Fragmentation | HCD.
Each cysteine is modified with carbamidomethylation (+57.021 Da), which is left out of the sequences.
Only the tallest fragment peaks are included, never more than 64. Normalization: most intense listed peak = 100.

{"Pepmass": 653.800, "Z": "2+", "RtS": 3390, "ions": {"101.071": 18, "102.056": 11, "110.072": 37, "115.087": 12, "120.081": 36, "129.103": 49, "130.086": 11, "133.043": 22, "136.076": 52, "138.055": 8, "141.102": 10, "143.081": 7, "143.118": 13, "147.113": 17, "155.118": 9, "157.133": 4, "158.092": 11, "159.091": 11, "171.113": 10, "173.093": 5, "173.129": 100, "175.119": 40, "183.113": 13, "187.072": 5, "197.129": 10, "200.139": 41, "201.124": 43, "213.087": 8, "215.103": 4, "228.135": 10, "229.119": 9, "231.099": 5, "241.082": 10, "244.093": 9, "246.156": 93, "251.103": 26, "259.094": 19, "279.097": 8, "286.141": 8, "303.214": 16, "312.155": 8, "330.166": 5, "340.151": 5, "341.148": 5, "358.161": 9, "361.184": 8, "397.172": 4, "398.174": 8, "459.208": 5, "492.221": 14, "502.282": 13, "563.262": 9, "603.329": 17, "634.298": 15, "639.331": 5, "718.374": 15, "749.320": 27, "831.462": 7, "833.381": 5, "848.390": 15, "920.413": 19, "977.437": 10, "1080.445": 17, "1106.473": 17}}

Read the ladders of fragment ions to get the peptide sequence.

Charge 2+ and m/z 653.800 put the neutral mass of the precursor at 1305.585 Da.

Starting from water plus a proton (19.018), the y series reads from the C-terminus:
y1 175.119: +156.101 = R
y2 246.156: +71.037 = A
y3 361.184: +115.028 = maybe D
y4 492.221: +131.037 = M
y5 563.262: +71.041 = A
y6 634.298: +71.036 = A
y7 749.320: +115.022 = D
y8 848.390: +99.070 = V
y9 977.437: +129.047 = E
y10 1106.473: +129.036 = E
Subtract the last y ion from the whole peptide (MH+): 200.12 = a mass that would fit L/I + S, or T + V

b series (read from the N-terminus; start 1.007, a proton):
b2 201.124: +200.117 = a mass that would fit L/I + S, or T + V
b3 330.166: +129.042 = E
b4 459.208: +129.042 = E

These singly charged ions give only part of the sequence: [gap 200.117]EEVDAAM[gap 115.028]AR.

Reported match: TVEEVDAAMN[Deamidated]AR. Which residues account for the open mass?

200.117 Da is TV, whose residues add up to 200.116.
115.028 Da is N[Deamidated], whose residues add up to 115.027.
Peptide mass: 1305.587 Da (calculated).

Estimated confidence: 99%
Ion assignments: 102.056: E immonium, 158.092: y1-NH3, 173.129: a2, 175.119: y1, 183.113: b2-H2O, 201.124: b2, 246.156: y2, 286.141: int VDA, 312.155: b3-H2O, 330.166: b3, 340.151: int VEE-H2O, 358.161: int VEE, 361.184: y3, 459.208: b4, 492.221: y4, 563.262: y5, 634.298: y6, 749.320: y7, 848.390: y8, 977.437: y9, 1106.473: y10